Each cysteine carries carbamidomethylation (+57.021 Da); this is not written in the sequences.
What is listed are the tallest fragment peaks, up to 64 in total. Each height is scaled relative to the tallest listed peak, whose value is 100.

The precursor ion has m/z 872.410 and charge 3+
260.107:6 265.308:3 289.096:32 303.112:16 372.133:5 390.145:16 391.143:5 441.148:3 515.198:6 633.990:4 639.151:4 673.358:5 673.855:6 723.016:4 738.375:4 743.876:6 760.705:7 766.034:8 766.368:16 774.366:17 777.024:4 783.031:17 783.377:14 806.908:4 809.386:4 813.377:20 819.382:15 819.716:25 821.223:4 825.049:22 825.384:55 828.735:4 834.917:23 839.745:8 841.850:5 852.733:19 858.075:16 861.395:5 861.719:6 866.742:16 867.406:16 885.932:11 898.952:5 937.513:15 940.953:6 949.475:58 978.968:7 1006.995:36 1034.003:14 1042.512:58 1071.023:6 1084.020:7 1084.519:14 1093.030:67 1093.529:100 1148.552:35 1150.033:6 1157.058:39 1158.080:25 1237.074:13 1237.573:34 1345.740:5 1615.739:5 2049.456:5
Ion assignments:
m/z 673.358: y11++
m/z 834.917: y14++ +GHE
m/z 898.952: y15++ +Q
m/z 949.475: y16++ +T
m/z 1006.995: y17++ +D
m/z 1042.512: y18++ +A
m/z 1093.030: y19++ +T
m/z 1157.058: y20++ +Q
m/z 1237.074: y21++ +C
m/z 825.049: y21+++
m/z 303.112: b2 +(carb)-VC
m/z 940.953: y16-NH3++
m/z 1034.003: y18-NH3++
m/z 1084.020: y19-H2O++
m/z 1084.519: y19-NH3++
m/z 1148.552: y20-NH3++
m/z 515.198: b4-NH3
m/z 866.742: precursor-NH3+++
m/z 289.096: internal CQ
m/z 372.133: internal CQT-H2O
m/z 390.145: internal CQT
m/z 673.855: y11++ isotope
m/z 825.384: y21+++ isotope
m/z 1093.529: y19++ isotope
m/z 1237.573: y21++ isotope
Peptide call: (carb)-VCQTADTQGHEHQTTRRSFNAK [90%]
Mods: carbamylation on the N-terminus
Molecular formula: C105H167N39O38S
Monoisotopic mass: 2614.2055 Da
Explained intensity: 66%
Source protein: Zinc finger protein Rlf (RLF, Q13129)
Position in protein: 1493-1514
Organism: Homo sapiens
Order not shown by the fragments: G9-E11, H12-K22

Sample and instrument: Sample species: Homo sapiens. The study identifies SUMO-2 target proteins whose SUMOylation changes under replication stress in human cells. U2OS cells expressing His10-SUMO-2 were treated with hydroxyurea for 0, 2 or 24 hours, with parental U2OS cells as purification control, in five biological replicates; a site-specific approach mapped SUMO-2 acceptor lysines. Recorded for this sample: strain: U2OS; treatment: hydroxyurea; time: 24 h; extract: His10-SUMO-2 conjugate purification (denaturing). The sample was digested using trypsin. Ions fragmented via HCD.